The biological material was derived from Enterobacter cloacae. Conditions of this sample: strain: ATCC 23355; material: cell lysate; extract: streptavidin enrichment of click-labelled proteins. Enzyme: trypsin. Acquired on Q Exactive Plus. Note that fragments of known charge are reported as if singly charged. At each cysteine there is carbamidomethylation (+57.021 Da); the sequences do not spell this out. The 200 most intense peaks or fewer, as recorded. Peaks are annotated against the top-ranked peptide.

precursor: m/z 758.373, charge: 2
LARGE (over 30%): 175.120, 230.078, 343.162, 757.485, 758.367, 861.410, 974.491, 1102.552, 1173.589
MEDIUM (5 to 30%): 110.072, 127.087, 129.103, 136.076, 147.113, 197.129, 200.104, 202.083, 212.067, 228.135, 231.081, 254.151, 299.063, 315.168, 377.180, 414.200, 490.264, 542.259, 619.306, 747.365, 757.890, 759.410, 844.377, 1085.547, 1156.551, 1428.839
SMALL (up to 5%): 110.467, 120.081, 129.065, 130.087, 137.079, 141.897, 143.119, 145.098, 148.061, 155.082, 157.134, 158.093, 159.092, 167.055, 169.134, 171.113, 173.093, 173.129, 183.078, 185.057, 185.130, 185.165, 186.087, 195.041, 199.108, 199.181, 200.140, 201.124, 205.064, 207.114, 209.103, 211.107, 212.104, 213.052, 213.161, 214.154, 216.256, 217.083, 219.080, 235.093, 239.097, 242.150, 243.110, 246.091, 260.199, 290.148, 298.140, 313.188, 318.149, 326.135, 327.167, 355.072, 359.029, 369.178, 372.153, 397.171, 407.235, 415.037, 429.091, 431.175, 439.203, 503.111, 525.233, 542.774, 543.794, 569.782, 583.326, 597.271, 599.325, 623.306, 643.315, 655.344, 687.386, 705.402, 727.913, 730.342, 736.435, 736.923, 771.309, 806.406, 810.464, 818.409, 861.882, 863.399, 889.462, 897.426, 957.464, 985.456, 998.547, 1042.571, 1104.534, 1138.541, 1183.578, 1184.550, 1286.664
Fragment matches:
  157.134 internal-IA-28
  158.093 y1-17
  173.129 internal-IS-28
  175.120 y1
  185.130 internal-IA
  200.104 internal-AQ
  200.140 internal-NI-28
  201.124 internal-IS
  202.083 a2
  212.067 b2-18
  213.052 b2-17
  214.154 internal-QL-28
  228.135 internal-NI
  230.078 b2
  231.081 b2 iso1
  242.150 internal-QL
  243.110 internal-NQ
  290.148 y2
  313.188 internal-IAQ
  315.168 a3
  326.135 b3-17
  343.162 b3
  372.153 internal-NQE
  377.180 y3
  397.171 b4-17
  414.200 b4
  490.264 y4
  525.233 b5-17
  542.259 b5
  542.774 y9-18^2
  619.306 y5
  655.344 b6
  730.342 y6-17
  747.365 y6
  844.377 y7-17
  861.410 y7
  957.464 y8-17
  974.491 y8
  1102.552 y9
  1173.589 y10
  1286.664 y11
Candidate: DNIAQLNQEISDR 0.99
PTMs: none
Formula: C61H102N20O25
Calculated mass: 1514.7325 Da
Cleavages seen: 11 of 12
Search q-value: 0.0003
Neutral mass: 1514.731 Da